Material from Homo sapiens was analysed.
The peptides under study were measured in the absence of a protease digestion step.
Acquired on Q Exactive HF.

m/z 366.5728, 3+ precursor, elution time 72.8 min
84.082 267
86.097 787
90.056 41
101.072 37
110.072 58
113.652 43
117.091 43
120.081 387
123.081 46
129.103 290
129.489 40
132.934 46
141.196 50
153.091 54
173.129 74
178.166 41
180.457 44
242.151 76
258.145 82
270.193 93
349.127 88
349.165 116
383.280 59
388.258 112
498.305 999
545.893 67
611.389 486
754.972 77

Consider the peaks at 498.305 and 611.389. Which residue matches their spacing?
Delta = 113.084; match: leucine or isoleucine (L/I) (residue mass 113.084).

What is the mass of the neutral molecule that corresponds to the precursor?
1096.697 Da, where the mass equals 3 times (m/z − 1.00728).

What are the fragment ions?
mz,ion
388.258,y3 +LQK
270.193,b2 +RI
383.280,b3 +I
498.305,b4 +D
611.389,b5 +L
129.103,y1-H2O
258.145,y2-NH3
242.151,LQ internal
84.082,immonium K-NH3
86.097,immonium L/I
101.072,immonium Q

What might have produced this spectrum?
RIIDLVLQK (0.99)

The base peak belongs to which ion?
The identity of the m/z 498.305 peak is b4: the first 4 residues (RIID), charge 1+.

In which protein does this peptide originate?
Importin-8 (IPO8, O15397), residues 638 to 646.

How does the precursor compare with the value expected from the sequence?
The computed m/z is 366.5729; the error is therefore -0.2 ppm.

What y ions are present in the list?
y3.